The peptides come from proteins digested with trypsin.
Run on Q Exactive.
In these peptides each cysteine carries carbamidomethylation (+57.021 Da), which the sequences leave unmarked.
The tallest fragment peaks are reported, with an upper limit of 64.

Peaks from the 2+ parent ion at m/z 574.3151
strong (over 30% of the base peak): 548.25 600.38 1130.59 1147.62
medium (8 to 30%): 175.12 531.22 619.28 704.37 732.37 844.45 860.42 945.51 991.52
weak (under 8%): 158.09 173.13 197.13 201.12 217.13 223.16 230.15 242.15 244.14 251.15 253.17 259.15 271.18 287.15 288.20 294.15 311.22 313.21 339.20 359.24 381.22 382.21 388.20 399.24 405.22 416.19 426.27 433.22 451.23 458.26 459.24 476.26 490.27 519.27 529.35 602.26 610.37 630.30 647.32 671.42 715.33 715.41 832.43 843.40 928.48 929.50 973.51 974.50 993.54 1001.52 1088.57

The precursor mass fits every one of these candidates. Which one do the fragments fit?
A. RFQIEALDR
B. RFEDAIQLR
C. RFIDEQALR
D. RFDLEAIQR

Best fit: B
How many b and y ions match? 4 for A, 13 for B, 7 for C and 5 for D.

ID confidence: confident
Ion assignments:
mz,ion
175.12,y1
288.20,y2
529.35,y4
600.38,y5
715.41,y6
844.45,y7
991.52,y8
433.22,b3
548.25,b4
619.28,b5
732.37,b6
860.42,b7
973.51,b8
158.09,y1-NH3
271.18,y2-NH3
399.24,y3-NH3
974.50,y8-NH3
287.15,b2-NH3
416.19,b3-NH3
531.22,b4-NH3
602.26,b5-NH3
843.40,b7-NH3
405.22,a3
704.37,a6
832.43,a7
945.51,a8
1147.62,p
242.15,internal IQ
426.27,internal AIQL